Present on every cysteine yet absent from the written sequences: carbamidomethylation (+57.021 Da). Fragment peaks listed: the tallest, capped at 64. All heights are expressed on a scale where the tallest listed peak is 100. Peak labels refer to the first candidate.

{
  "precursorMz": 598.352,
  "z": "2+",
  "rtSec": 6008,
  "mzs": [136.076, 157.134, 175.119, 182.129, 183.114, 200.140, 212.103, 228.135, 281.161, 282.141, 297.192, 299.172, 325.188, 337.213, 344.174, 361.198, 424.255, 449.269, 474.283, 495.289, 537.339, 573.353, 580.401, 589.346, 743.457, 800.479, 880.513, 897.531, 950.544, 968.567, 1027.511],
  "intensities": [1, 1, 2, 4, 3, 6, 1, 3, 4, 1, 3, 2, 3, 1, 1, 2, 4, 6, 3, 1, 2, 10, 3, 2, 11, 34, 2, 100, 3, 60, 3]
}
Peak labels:
175.119,y1
361.198,y2
474.283,y3
573.353,y4
743.457,y6
800.479,y7
897.531,y8
449.269,y8++
968.567,y9
228.135,b2
299.172,b3
344.174,y2-NH3
880.513,y8-NH3
281.161,b3-H2O
200.140,a2
589.346,precursor-H2O++
212.103,int. PGG
325.188,int. VAPG
424.255,int. PGGIV
537.339,int. PGGIVI
Match: QVAPGGIVIWR (confident, 99%)
PTMs: none | Theoretical neutral mass: 1194.6873 Da | Explained intensity: 91% | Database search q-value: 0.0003 | Protein: Betaine lipid synthase (BTA1, Q6DN05) | Location: 605-615 | Order taken from the database: Q1-V2, G6-I7

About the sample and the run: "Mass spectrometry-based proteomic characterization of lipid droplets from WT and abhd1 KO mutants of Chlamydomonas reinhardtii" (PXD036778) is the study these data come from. The sample originates from Chlamydomonas reinhardtii. Recorded for this sample: material: isolated lipid droplets; treatment: nitrogen starvation; genotype: wild type. Protease: trypsin. The instrument was Q Exactive HF.